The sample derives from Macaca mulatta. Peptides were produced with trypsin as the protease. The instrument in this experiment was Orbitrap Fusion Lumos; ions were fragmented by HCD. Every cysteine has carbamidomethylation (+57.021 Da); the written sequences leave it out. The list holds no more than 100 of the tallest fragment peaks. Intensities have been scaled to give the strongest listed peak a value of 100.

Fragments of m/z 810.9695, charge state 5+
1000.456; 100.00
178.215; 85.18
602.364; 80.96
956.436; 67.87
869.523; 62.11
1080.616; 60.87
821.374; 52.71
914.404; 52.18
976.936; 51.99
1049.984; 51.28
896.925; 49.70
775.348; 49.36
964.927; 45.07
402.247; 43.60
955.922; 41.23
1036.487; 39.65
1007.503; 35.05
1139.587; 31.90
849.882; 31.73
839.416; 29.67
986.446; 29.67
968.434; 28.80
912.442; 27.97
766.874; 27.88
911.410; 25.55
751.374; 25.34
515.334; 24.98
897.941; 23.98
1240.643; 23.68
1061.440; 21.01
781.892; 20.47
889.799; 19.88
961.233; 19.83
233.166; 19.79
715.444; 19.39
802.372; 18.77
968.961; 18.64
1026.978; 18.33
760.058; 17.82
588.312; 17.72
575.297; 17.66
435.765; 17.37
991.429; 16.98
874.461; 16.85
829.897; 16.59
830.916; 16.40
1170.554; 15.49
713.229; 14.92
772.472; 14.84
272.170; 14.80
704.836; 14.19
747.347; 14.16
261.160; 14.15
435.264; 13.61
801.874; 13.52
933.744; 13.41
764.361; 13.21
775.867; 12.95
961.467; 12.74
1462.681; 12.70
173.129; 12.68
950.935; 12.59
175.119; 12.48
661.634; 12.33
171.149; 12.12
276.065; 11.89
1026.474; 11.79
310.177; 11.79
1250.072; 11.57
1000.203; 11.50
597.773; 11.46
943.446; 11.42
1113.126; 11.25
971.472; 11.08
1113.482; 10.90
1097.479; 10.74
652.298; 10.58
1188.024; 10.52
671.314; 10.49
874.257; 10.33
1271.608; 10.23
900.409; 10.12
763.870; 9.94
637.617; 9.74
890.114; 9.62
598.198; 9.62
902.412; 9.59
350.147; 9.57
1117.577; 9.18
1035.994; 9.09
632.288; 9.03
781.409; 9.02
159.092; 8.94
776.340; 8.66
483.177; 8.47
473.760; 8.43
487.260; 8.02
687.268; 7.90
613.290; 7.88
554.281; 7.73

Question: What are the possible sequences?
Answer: GSPVRQCRPNGMWDGETAVCDN(deam)GAGHCPNPGISLGAVR [fairly high]

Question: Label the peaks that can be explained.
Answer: 175.119 [y1], 402.247 [y4], 515.334 [y5], 602.364 [y6], 715.444 [y7], 772.472 [y8], 869.523 [y9], 435.264 [y9^2], 1080.616 [y11], 1240.643 [y12], 781.892 [y16^2], 839.416 [y17^2], 896.925 [y18^2], 976.936 [y19^2], 1026.474 [y20^2], 763.870 [b13^2], 821.374 [b14^2], 849.882 [b15^2], 914.404 [b16^2], 964.927 [b17^2], 1000.456 [b18^2], 1049.984 [b19^2], 1061.440 [b29^3], 968.434 [y19-17^2], 955.922 [b17-18^2], 991.429 [b18-18^2], 276.065 [internal CD], 159.092 [W immonium], 1026.978 [y20^2 isotope]

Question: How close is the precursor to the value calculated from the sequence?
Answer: The deviation from the calculated m/z of 810.9693 is +0.2 ppm.

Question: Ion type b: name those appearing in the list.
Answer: b13, b14, b15, b16, b17, b18, b19 and b29.

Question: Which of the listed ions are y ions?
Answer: y1, y4, y5, y6, y7, y8, y9, y11, y12, y16, y17, y18, y19 and y20.